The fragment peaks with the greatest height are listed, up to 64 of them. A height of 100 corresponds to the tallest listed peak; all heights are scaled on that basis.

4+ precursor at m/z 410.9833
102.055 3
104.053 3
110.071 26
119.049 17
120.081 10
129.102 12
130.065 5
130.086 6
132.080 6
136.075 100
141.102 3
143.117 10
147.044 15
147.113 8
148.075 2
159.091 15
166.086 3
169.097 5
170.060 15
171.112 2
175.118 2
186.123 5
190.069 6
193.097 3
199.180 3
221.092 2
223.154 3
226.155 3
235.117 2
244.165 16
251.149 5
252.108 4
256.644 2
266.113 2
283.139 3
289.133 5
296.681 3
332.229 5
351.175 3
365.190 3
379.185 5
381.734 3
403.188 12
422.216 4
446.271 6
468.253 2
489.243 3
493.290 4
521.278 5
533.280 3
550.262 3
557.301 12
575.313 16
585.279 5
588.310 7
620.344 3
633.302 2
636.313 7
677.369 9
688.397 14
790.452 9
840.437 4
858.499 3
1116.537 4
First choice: YGLNHVVGLIENK(+57.02)K
Estimated confidence: probable
Formula: C74H121N21O21 | Monoisotopic mass: 1639.9046 Da | Precursor mass error: -0.3 ppm | Share of listed intensity explained: 52% | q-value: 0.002 | Protein: 60S ribosomal protein L8 (DASC09_023730, A0AAV5QJU0) | Order taken from the database: L3-H5
Peak identities: 102.06: imm. E, 110.07: imm. H, 129.10: y1-H2O, 130.09: y1-NH3, 136.08: imm. Y, 143.12: int GL-CO, 147.11: y1, 171.11: int GL, 193.10: a2, 221.09: b2, 252.11: int NH, 332.23: y2, 351.18: int NHV, 365.19: int LNH, 422.22: int GLNH, 446.27: y3, 468.25: b9-H2O++, 493.29: y13+++, 557.30: y4-H2O, 575.31: y4, 585.28: b5, 688.40: y5, 840.44: b8, 858.50: y7

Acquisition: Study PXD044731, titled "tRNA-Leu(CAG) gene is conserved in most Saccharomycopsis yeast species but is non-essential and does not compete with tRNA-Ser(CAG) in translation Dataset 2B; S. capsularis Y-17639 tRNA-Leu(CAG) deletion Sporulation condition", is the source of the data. organism=Saccharomycopsis capsularis. Proteins were digested with trypsin. Acquisition was done on Q Exactive. The peak lists were processed by MaxQuant, which moves fragments of known charge to their 1+ m/z.